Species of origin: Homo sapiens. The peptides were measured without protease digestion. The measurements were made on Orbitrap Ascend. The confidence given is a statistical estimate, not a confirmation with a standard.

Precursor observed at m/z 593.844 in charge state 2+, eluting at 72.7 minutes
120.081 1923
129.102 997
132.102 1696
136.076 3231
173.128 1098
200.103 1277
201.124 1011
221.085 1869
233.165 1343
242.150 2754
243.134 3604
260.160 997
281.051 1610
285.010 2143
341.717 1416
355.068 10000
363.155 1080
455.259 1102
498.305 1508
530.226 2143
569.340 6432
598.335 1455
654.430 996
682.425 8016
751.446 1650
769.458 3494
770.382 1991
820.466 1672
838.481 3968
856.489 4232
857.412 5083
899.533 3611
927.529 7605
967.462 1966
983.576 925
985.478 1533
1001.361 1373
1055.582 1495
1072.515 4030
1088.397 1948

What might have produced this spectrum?
1) REIVAISSAQL (confidence 99%)

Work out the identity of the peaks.
132.102 -> y_1 | 173.128 -> int. IS-28 | 200.103 -> int. AQ | 201.124 -> int. IS | 242.150 -> y_2-18 | 243.134 -> y_2-17 | 260.160 -> y_2 | 341.717 -> b_6^2+ | 455.259 -> b_9-18^2+ | 498.305 -> b_4 | 569.340 -> b_5 | 654.430 -> a_6 | 682.425 -> b_6 | 751.446 -> b_7-18 | 769.458 -> b_7 | 838.481 -> b_8-18 | 856.489 -> b_8 | 899.533 -> a_9 | 927.529 -> b_9 | 1055.582 -> b_10

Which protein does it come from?
COMM domain-containing protein 8 (COMMD8, Q9NX08), residues 107 to 117.

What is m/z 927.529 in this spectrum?
The peak at m/z 927.529 comes from b_9, that is, the first 9 residues (REIVAISSA), charge 1+.